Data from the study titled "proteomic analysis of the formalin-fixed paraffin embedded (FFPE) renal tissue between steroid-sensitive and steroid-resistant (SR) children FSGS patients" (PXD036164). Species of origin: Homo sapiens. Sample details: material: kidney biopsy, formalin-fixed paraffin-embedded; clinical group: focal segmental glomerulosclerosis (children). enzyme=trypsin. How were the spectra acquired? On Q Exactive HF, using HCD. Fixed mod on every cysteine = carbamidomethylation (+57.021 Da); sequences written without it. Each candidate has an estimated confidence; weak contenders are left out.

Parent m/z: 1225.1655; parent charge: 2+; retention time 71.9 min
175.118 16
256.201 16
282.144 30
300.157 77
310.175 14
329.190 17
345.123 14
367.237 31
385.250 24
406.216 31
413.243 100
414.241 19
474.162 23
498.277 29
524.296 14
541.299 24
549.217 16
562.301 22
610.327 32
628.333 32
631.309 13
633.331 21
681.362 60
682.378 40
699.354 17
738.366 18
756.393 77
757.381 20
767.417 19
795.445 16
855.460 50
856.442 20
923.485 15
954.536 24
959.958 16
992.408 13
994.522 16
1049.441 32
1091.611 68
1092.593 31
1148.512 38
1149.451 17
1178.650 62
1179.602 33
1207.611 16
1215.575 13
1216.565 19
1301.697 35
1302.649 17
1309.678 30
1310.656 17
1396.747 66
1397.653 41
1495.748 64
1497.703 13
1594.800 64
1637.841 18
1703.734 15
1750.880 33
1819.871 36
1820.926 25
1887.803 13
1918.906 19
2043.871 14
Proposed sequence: [+27.9949]-ISALQSAGVVVSMSPAQLGTTIYK, highly likely
PTMs: formylation on the N-terminus; Precursor error: +9.4 ppm; Explained intensity: 44%; Backbone bonds with an ion: 14 of 23; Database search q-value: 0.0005; Precursor neutral mass: 2448.316 Da; Order taken from the database: I1-A3, V11-S12, P15-Q17, G19-I22, Y23-K24
Labelled peaks:
b3-H2O 282.144
b3 300.157
y2 310.175
b4 413.243
b5 541.299
b6-H2O 610.327
b6 628.333
b7-H2O 681.362
y6 682.378
b7 699.354
b8-H2O 738.366
b8 756.393
y7 795.445
b9 855.460
b10 954.536
y10 1091.611
y11 1178.650
y12 1309.678
b17-NH3 1637.841
b18-NH3 1750.880